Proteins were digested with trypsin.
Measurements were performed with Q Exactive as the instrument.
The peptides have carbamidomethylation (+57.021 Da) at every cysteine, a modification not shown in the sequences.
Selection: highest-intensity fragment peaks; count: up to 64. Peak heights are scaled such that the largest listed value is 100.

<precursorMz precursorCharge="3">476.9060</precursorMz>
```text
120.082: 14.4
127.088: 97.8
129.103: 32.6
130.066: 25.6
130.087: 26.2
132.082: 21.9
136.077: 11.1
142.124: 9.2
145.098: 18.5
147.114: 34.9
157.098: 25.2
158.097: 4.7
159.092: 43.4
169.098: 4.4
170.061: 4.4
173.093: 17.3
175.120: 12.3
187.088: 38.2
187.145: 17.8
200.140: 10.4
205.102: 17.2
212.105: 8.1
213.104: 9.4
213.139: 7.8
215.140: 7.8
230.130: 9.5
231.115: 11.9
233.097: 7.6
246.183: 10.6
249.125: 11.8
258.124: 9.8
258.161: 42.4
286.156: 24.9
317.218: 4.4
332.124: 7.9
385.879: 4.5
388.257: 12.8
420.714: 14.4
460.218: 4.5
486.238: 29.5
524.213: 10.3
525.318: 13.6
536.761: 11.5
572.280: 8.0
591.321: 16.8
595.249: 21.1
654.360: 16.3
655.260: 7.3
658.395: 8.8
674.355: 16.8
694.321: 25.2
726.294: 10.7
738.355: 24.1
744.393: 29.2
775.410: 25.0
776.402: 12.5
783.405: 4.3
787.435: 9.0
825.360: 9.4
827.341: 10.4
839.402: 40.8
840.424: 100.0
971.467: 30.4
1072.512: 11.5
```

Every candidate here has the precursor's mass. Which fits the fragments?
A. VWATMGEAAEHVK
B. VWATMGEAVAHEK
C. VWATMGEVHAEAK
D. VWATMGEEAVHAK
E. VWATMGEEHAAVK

Which one? E, VWATMGEEHAAVK. The matched b and y ions number 12 for A, 11 for B, 11 for C, 12 for D and 15 for E.

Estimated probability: 0.99
Matched peaks: y1-H2O = 129.103 | y1-NH3 = 130.087 | y1 = 147.114 | Imm-W = 159.092 | y2 = 246.183 | a2 = 258.161 | b2 = 286.156 | y3 = 317.218 | y4 = 388.257 | y8 2+ = 420.714 | y9 2+ = 486.238 | y5 = 525.318 | y10 2+ = 536.761 | y11 2+ = 572.280 | y6 = 654.360 | y7 = 783.405 | y8 = 840.424 | y9 = 971.467 | y10 = 1072.512